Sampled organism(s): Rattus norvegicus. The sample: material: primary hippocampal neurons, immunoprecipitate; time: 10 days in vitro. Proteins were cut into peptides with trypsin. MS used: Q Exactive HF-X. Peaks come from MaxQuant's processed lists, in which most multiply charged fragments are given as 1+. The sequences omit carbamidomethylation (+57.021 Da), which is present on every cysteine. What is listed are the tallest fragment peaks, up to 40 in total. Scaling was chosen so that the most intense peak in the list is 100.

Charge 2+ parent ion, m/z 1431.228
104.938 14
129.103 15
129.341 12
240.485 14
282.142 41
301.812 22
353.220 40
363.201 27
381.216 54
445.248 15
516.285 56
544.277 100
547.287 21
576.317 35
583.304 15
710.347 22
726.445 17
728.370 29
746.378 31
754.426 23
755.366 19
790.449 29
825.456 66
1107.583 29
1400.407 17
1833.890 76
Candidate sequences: {"VYRPREQVVTVIDDVGPHAM(ox)NFFR": "60%", "TTPPSVYPLAPGSAAQTNSMVTLGCLVK picked at isotope +1": "15%"}
Precursor neutral mass: 2860.441 Da
What each peak is, assuming the first:
104.938 14 ?
129.103 15 ?
129.341 12 ?
240.485 14 ?
282.142 41 ?
301.812 22 ?
353.220 40 ?
363.201 27 ?
381.216 54 ?
445.248 15 ?
516.285 56 b4
544.277 100 ?
547.287 21 ?
576.317 35 ?
583.304 15 y4
710.347 22 ?
726.445 17 ?
728.370 29 ?
746.378 31 ?
754.426 23 ?
755.366 19 ?
790.449 29 ?
825.456 66 ?
1107.583 29 ?
1400.407 17 ?
1833.890 76 y16